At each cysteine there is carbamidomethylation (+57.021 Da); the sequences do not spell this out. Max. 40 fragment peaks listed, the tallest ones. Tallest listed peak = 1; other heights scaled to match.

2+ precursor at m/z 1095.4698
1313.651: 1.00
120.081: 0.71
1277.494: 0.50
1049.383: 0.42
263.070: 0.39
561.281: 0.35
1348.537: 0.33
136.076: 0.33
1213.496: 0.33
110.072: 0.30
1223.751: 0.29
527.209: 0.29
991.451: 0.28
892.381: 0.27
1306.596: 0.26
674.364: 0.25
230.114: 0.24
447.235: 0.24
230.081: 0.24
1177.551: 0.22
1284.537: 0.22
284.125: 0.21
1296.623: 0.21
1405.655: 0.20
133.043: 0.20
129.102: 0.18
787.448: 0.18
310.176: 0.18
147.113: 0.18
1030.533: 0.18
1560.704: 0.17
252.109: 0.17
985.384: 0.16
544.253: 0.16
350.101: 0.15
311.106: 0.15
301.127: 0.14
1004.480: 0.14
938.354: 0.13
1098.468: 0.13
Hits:
#1 M(ox)DSSANYVESVVCNENDLK 90%
Molecular formula: C88H140N24O37S2
Calculated monoisotopic mass: 2188.9253 Da
Precursor error: -0.1 ppm
Bonds covered: 8 of 18
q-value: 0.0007
Precursor neutral mass: 2188.925 Da
Stretches of unproven order: M1-D2, S4-Y7, S10-V11, C13-L18
Assignments:
1313.651: 1.00 [?]
120.081: 0.71 [?]
1277.494: 0.50 [?]
1049.383: 0.42 [?]
263.070: 0.39 [b2]
561.281: 0.35 [?]
1348.537: 0.33 [?]
136.076: 0.33 [immonium Y]
1213.496: 0.33 [?]
110.072: 0.30 [?]
1223.751: 0.29 [?]
527.209: 0.29 [?]
991.451: 0.28 [y8]
892.381: 0.27 [y7]
1306.596: 0.26 [y11]
674.364: 0.25 [?]
230.114: 0.24 [?]
447.235: 0.24 [?]
230.081: 0.24 [?]
1177.551: 0.22 [y10]
1284.537: 0.22 [?]
284.125: 0.21 [?]
1296.623: 0.21 [?]
1405.655: 0.20 [y12]
133.043: 0.20 [immonium C(cam)]
129.102: 0.18 [y1-H2O]
787.448: 0.18 [?]
310.176: 0.18 [?]
147.113: 0.18 [y1]
1030.533: 0.18 [?]
1560.704: 0.17 [?]
252.109: 0.17 [?]
985.384: 0.16 [?]
544.253: 0.16 [?]
350.101: 0.15 [b3]
311.106: 0.15 [?]
301.127: 0.14 [?]
1004.480: 0.14 [?]
938.354: 0.13 [?]
1098.468: 0.13 [?]

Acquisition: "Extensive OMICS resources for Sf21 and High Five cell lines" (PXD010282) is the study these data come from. The study covers Spodoptera frugiperda and Trichoplusia ni. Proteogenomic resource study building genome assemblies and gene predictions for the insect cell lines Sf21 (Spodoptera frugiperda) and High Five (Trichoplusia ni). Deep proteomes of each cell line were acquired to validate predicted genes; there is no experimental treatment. Sample conditions: strain: Sf21; material: cells; extract: tryptic peptides, high pH reversed-phase prefractionated; method: MaxQuant Andromeda peak list, HCD FTMS. The digestion used trypsin. Fragment m/z values are singly charged equivalents where a charge could be assigned, and as recorded otherwise.